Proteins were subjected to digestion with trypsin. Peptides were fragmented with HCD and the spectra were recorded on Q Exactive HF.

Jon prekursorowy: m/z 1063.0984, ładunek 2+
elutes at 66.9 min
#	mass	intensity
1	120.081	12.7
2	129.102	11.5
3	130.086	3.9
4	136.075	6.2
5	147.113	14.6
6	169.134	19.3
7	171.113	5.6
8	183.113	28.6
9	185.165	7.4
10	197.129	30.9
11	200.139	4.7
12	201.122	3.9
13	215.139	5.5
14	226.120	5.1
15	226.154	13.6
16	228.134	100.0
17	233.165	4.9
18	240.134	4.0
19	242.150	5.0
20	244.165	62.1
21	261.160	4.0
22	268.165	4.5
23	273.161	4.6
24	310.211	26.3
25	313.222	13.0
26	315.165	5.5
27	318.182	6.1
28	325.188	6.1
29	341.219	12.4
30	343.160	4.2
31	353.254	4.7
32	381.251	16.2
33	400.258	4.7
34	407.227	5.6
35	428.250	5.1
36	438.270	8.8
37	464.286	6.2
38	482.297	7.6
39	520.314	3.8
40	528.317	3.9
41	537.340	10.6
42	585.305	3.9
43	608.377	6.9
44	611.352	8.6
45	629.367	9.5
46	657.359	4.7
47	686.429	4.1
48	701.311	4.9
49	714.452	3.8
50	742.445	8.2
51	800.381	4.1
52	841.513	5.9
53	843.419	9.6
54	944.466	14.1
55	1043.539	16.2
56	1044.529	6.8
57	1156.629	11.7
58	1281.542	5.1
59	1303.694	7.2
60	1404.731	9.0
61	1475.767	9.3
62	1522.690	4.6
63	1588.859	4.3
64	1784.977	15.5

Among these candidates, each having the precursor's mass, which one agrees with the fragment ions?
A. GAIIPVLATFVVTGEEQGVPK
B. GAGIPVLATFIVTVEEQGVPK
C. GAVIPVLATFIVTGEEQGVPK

C; GAVIPVLATFIVTGEEQGVPK. b and y ion matches: 9 for A, 6 for B and 18 for C.

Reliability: very strong
Peak identities: 228.134 (b3) | 244.165 (y2) | 197.129 (int(PV)) | 183.113 (int(VT-H2O)) | 310.211 (int(VIP)) | 169.134 (int(PV-CO)) | 1043.539 (y10) | 381.251 (int(AVIP)) | 1784.977 (y17) | 147.113 (y1) | 944.466 (y9) | 226.154 (y2-H2O) | 313.222 (a4) | 120.081 (F immonium) | 341.219 (b4) | 1156.629 (y11) | 129.102 (y1-H2O) | 537.340 (b6) | 843.419 (y8) | 629.367 (int(PVLATF)) | 1475.767 (y14) | 1404.731 (y13) | 438.270 (b5) | 482.297 (int(PVLAT)) | 1303.694 (y12) | 171.113 (int(AV)) | 233.165 (int(FI-CO)) | 200.139 (a3) | 400.258 (y4) | 657.359 (y6) | 1588.859 (y15) | 261.160 (int(FI)) | 130.086 (y1-NH3) | 528.317 (y5) | 201.122 (int(VT))